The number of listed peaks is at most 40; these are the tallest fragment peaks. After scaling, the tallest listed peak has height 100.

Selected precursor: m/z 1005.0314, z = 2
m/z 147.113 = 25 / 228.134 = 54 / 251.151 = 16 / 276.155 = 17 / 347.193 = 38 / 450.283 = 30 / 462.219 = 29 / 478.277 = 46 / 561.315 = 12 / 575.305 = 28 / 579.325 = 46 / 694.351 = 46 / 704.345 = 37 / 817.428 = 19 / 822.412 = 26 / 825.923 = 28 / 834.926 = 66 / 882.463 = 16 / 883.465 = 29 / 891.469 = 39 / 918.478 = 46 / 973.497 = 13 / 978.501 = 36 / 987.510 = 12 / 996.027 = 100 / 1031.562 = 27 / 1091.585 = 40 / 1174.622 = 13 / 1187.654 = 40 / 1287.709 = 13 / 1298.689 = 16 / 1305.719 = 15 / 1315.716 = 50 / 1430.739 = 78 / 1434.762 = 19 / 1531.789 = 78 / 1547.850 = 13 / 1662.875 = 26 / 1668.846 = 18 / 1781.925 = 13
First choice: VQLHTN[Deamidated]QGVITIELDAEK (confidence 0.99)
PTMs: deamidation on N6
Calculated monoisotopic mass: 2008.0477 Da
Precursor error: +0.3 ppm
Explained intensity: 96%
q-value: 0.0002
Source protein: Peptidyl-prolyl cis-trans isomerase (ppiB, Q0KCB2)
Organism: Cupriavidus necator
Neutral mass: 2008.048 Da
Residues the ladder does not order: V1-Q2, G8-V9
Fragment assignments:
y1 147.113
b2 228.134
int. LH 251.151
y2 276.155
y3 347.193
a4 450.283
y4 462.219
b4 478.277
b5-H2O 561.315
y5 575.305
b5 579.325
b6 694.351
y6 704.345
y7 817.428
b7 822.412
y15-H2O++ 825.923
y15++ 834.926
y16-H2O++ 882.463
y16++ 891.469
y8 918.478
b9 978.501
parent-H2O++ 996.027
y9 1031.562
b10 1091.585
b11-H2O 1174.622
y11 1187.654
b12-H2O 1287.709
y12-NH3 1298.689
b12 1305.719
y12 1315.716
y13 1430.739
b13 1434.762
y14 1531.789
b14 1547.850
b15 1662.875
y15 1668.846
y16 1781.925

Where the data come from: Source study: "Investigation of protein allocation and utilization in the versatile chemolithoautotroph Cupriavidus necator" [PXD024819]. This sample is of Cupriavidus necator H16 origin. Bead-beating lysis in urea/TEAB, DTT reduction, chloroacetamide alkylation, Lys-C and trypsin digestion, SPE cleanup; nanoLC C18 (50 cm) 90 min gradient on Q Exactive HF, data-dependent top-8 acquisition, label-free. Protease for the digest: trypsin. MS2 spectra: HCD, acquired on Q Exactive HF.